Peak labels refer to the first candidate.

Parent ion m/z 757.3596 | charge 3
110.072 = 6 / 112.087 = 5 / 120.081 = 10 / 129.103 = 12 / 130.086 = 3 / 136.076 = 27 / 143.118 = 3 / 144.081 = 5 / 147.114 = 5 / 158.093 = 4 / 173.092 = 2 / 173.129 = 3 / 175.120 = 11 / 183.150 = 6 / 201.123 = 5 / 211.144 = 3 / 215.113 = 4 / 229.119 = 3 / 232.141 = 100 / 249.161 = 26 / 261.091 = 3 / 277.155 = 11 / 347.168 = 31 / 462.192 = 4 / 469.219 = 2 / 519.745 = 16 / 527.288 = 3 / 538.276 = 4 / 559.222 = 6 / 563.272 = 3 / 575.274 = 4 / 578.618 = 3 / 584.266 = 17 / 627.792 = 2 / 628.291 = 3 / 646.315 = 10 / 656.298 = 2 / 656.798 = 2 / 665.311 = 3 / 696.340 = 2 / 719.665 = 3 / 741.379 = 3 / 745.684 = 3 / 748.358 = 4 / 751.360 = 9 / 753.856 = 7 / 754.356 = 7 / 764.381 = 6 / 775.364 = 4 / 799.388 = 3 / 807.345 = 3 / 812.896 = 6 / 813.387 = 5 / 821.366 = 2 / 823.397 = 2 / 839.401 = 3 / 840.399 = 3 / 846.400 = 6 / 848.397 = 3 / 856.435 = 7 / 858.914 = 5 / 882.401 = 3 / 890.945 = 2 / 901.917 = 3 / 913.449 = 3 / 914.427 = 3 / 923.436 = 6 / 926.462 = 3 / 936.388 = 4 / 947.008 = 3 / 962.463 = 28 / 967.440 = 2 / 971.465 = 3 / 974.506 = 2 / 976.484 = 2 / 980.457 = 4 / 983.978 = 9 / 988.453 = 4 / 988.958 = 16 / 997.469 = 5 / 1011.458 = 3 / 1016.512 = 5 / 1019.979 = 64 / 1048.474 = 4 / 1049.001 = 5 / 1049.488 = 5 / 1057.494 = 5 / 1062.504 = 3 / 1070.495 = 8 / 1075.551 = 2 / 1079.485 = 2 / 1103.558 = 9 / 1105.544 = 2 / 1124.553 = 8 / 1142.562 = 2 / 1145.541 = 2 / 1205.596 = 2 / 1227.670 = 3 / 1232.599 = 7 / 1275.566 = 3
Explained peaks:
| m/z | ion |
|---|---|
| 175.12 | y(1) +R |
| 232.14 | y(2) +G |
| 347.17 | y(3) +D |
| 462.19 | y(4) +D |
| 575.27 | y(5) +I |
| 646.32 | y(6) +A |
| 775.36 | y(7) +E |
| 846.40 | y(8) +A |
| 1016.51 | y(10) +GL |
| 584.27 | y(11)(2+) +E[Cation:Na] |
| 753.86 | y(14)(2+) +PLE |
| 997.47 | y(18)(2+) |
| 665.31 | y(18)(3+) |
| 719.67 | y(19)(3+) +Y |
| 277.16 | b(2) +LY |
| 764.38 | b(6) |
| 974.51 | b(8) +PL |
| 1103.56 | b(9) +E |
| 627.79 | b(10)(2+) +E[Cation:Na] |
| 656.30 | b(11)(2+) +G |
| 748.36 | b(13)(2+) +LA |
| 812.90 | b(14)(2+) +E |
| 848.40 | b(15)(2+) +A |
| 962.46 | b(17)(2+) +ID |
| 1019.98 | b(18)(2+) +D |
| 1048.47 | b(19)(2+) +G |
| 158.09 | y(1)-17 |
| 215.11 | y(2)-17 |
| 823.40 | y(15)-17(2+) |
| 858.91 | y(16)-17(2+) |
| 923.44 | y(17)-17(2+) |
| 988.45 | y(18)-18(2+) |
| 988.96 | y(18)-17(2+) |
| 1070.50 | y(19)-17(2+) |
| 839.40 | b(15)-18(2+) |
| 1011.46 | b(18)-17(2+) |
| 249.16 | a(2) |
| 751.36 | parent-18(3+) |
| 183.15 | int(PL-28) |
| 201.12 | int(ID-28) |
| 211.14 | int(PL) |
| 229.12 | int(ID) |
| 261.09 | int(ME) |
| 112.09 | imm R-17 |
| 136.08 | imm Y |
| 628.29 | b(10)(2+) isotope |
| 656.80 | b(11)(2+) isotope |
| 754.36 | y(14)(2+) isotope |
Proposed peptides:
#1 LYMEARPLEEGLAEAIDDGR, carrying a sodium ion in place of a proton (+21.982 Da) at an undetermined site [90%]
Measured neutral mass: 2269.057 Da

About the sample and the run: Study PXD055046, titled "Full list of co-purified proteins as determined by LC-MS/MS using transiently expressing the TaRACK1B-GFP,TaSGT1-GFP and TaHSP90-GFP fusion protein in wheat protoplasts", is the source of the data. Source organism: Triticum aestivum. The sample: material: protoplasts; genotype: transient expression of TaSGT1-GFP; treatment: bait TaSGT1-GFP; time: 16 h after transfection; extract: immunoprecipitation eluate. Digestion: trypsin. The spectra were recorded with HCD fragmentation.